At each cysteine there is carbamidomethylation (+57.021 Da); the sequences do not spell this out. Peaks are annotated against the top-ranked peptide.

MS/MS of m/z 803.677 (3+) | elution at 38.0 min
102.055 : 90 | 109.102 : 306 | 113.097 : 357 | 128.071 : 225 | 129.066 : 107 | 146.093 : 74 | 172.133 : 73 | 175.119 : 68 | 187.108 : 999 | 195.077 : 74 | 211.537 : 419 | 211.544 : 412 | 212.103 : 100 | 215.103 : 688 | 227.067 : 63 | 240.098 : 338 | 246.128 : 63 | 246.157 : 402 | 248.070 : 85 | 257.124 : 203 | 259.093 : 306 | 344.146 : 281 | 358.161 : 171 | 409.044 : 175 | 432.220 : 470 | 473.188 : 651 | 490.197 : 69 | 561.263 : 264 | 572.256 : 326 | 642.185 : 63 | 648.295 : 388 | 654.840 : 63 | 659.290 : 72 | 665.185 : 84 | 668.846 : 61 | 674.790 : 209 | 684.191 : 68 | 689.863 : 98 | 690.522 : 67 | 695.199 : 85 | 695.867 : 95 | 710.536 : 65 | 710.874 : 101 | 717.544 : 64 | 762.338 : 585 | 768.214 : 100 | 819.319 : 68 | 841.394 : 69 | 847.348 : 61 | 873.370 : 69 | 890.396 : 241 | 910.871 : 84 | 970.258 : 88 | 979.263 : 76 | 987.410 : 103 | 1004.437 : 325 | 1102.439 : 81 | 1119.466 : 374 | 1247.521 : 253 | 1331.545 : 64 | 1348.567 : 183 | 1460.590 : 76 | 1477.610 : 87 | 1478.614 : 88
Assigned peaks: 175.119 (y1), 246.157 (y2), 432.220 (y4), 561.263 (y5), 648.295 (y6), 762.338 (y7), 890.396 (y8), 1004.437 (y9), 1119.466 (y10), 1247.521 (y11), 1348.567 (y12), 674.790 (y12++), 1477.610 (y13), 215.103 (b2), 344.146 (b3), 473.188 (b4), 572.256 (b5), 659.290 (b6), 819.319 (b7), 873.370 (y8-NH3), 987.410 (y9-NH3), 1102.439 (y10-NH3), 1331.545 (y12-NH3), 1460.590 (y13-NH3), 910.871 (y16-NH3++), 187.108 (a2), 248.070 (int(SC)), 259.093 (int(EE)), 358.161 (int(VEE)), 490.197 (int(SCIE)), 102.055 (immonium E), 1478.614 (y13 isotope)
Shortlist:
- DVEEVSCIETQDNQNSEGEAR | firm
Molecular formula: C93H149N29O44S; Cleavages seen: 18 of 20; Protein: Homeodomain-interacting protein kinase 3 (HIPK3, Q9H422); Protein's organism: Homo sapiens; Observed mass: 2408.009 Da

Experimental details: Organism(s): Homo sapiens. Sample details: strain: U2OS; material: cells; method: Q Exactive HF; fraction: F0. Protease: trypsin. Fragmentation: HCD.